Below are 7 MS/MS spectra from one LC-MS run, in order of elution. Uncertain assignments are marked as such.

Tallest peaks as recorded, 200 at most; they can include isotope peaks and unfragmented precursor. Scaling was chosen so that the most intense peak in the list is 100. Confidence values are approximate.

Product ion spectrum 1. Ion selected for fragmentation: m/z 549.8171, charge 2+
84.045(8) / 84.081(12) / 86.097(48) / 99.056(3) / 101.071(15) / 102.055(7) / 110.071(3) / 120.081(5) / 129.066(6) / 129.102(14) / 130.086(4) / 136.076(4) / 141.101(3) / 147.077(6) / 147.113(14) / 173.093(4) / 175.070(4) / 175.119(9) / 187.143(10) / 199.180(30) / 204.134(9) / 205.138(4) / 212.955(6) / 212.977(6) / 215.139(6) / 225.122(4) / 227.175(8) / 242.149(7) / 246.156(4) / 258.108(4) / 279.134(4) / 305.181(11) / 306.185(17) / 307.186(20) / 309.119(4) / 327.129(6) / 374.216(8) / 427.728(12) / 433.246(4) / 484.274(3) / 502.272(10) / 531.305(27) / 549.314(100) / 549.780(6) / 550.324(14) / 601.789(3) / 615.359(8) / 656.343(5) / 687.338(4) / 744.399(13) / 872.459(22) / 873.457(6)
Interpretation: LIQELQQAR - 0.99
Assignments:
ion	m/z
L/I immonium	86.10
a2	199.18
y7	872.46
Q immonium	101.07
y6	744.40
y7-H2O^2	427.73
y4	502.27
y1	175.12
b2	227.18
E-H2O immonium	84.05
y3	374.22
y5	615.36
E immonium	102.06
y7+i	873.46
y2	246.16
b4	484.27

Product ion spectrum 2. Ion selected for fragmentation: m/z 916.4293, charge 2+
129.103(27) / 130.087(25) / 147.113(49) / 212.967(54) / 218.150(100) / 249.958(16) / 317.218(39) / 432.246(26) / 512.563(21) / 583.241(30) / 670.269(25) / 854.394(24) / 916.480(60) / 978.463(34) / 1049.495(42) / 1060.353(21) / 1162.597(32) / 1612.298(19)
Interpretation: AAAGDLGGDHLALSC[Trioxidation]DVAK - 0.40
Assignments:
ion	m/z
y2	218.15
y1	147.11
b12	1049.50
y3	317.22
b11	978.46
b13	1162.60
y5	583.24
y1-H2O	129.10
y4	432.25
y6	670.27
y1-NH3	130.09
y8	854.39

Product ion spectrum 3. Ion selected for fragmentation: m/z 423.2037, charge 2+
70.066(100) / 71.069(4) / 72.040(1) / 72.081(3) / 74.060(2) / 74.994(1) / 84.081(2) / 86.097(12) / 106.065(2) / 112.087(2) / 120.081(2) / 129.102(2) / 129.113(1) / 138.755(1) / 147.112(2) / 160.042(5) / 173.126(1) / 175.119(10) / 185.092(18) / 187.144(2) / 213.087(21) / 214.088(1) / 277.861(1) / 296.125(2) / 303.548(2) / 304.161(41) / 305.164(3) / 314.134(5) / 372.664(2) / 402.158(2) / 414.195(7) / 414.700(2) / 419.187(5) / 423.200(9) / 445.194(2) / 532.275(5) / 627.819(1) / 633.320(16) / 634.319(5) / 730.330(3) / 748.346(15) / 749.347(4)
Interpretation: PDTIDER - 0.99
Assignments:
ion	m/z
P immonium	70.07
y2	304.16
b2	213.09
a2	185.09
y5	633.32
y6	748.35
L/I immonium	86.10
y1	175.12
parent^2	423.20
parent-H2O^2	414.20
b3	314.13
y3	419.19
y4	532.28
y5+i	634.32
P immonium+i	71.07
y6+i	749.35
y6-H2O	730.33
y2+i	305.16
y3-NH3	402.16
parent-H2O^2+i	414.70
R-NH3 immonium	112.09
int DTID	445.19
b3-H2O	296.13
T immonium	74.06
R immonium	129.11
b2+i	214.09

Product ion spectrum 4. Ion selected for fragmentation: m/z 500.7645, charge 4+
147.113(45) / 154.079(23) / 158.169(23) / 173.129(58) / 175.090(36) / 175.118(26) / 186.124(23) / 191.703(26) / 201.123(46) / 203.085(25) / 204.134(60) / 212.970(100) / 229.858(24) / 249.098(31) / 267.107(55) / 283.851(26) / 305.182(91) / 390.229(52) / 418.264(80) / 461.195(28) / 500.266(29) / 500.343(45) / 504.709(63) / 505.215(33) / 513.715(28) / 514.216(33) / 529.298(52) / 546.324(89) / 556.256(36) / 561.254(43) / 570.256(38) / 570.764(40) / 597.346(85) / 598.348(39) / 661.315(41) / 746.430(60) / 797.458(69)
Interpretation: EHLGYHSDSLLSLQITGK selected as M+2 - 0.99
Assignments:
ion	m/z
y3	305.18
y5	546.32
y4	418.26
b9-H2O^2	504.71
y2	204.13
y7	746.43
b2	267.11
y5-NH3	529.30
y4-NH3^2	201.12
y1	147.11
b10-H2O^2	561.25
b12-H2O^2	661.32
b10^2	570.26
b9^2+i	514.22
b9-H2O^2+i	505.22
b2-H2O	249.10
b8-H2O^2	461.20
b9^2	513.72
y2-H2O	186.12

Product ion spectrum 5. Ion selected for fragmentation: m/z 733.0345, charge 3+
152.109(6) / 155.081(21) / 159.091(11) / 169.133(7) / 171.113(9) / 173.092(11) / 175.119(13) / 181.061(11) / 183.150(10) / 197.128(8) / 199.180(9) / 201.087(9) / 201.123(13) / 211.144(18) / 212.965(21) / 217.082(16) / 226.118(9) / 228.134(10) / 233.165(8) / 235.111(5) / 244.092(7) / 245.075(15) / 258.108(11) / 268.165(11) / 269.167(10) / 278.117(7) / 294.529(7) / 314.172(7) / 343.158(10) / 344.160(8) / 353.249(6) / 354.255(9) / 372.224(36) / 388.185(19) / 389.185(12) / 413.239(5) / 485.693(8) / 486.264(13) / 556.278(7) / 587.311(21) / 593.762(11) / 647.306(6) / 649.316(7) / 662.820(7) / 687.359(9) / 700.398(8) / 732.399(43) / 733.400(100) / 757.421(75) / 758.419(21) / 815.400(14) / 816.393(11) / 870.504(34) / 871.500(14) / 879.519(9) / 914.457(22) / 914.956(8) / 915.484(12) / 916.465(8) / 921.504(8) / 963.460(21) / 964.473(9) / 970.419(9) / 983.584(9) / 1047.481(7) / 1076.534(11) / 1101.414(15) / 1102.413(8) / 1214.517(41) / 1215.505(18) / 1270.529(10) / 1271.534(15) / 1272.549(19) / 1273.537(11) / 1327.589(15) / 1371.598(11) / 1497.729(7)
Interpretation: DEGW[Dioxidation]LAEHMLILGITNPAGK - 0.75; DEGWLAEHM[Dioxidation]LILGITNPAGK - 0.10
Same sequence; the site is what is uncertain.
Assignments (first sequence):
ion	m/z
y8	757.42
b10	1214.52
y4	372.22
y9	870.50
y8+i	758.42
y6	587.31
a2	217.08
b2	245.08
b11	1327.59
b9	1101.41
y9+i	871.50
y5	486.26
W immonium	159.09
int PAG	226.12
y10	983.58
y7	700.40
b9+i	1102.41
b8^2	485.69
b13	1497.73
int LAE	314.17

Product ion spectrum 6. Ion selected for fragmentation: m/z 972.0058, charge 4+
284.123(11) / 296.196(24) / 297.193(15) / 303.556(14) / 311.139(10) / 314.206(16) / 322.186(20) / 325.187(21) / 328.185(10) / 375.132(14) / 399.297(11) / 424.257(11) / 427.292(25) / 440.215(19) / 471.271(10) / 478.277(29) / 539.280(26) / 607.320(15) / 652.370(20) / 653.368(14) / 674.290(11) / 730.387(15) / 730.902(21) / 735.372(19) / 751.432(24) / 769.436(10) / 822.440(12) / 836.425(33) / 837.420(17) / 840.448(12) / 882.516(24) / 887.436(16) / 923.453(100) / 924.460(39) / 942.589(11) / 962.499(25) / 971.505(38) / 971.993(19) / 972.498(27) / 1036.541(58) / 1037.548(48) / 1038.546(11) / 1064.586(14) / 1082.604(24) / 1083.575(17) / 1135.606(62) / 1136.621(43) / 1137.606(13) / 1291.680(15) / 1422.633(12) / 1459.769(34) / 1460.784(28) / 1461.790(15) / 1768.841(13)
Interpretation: LSILLDQVAEMQDELSYFLVDPAGVVLSTQEGVFR selected as M+3 - 0.90
Assignments:
ion	m/z
y8	923.45
y10	1135.61
y9	1036.54
y9+i	1037.55
y8+i	924.46
y14	1459.77
y7	836.43
y4	478.28
y14+i	1460.78
b4	427.29
b8	882.52
b3-H2O	296.20
b10	1082.60
int PAGV	325.19
y2	322.19
y6	735.37
y20-H2O^2	1083.58
b3	314.21
y5	607.32
y14^2	730.39
y12	1291.68
y14+2i	1461.79
int MQD	375.13
b10-H2O	1064.59
b16-NH3	1768.84
y9+2i	1038.55
int DPA	284.12
int PAGVV	424.26
a4	399.30
int LVD	328.19
int YF	311.14

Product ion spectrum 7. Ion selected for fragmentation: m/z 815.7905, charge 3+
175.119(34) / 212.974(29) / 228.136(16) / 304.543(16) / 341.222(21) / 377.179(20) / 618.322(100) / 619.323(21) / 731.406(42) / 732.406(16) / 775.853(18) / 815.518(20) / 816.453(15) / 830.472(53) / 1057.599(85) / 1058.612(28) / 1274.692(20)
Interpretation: ELAQSIFMAGILIGGLVLGALSDR selected as M+1 - 0.90
Assignments:
ion	m/z
y6	618.32
y11	1057.60
y8	830.47
y7	731.41
y1	175.12
y11+i	1058.61
int LIGG	341.22
y6+i	619.32
b12	1274.69
y3	377.18
y7+i	732.41
int IGG	228.14

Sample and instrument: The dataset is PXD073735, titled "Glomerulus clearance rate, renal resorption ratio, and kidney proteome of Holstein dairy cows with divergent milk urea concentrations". In terms of species, the sample is from Bos taurus. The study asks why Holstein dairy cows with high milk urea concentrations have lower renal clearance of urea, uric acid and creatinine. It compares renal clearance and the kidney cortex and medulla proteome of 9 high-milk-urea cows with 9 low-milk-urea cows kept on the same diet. Recorded for this sample: strain: German Holstein; material: kidney cortex and medulla; medium: total mixed ration, 15% crude protein. Protein digestion was performed with trypsin. The mass spectrometer used for acquisition was Q Exactive HF.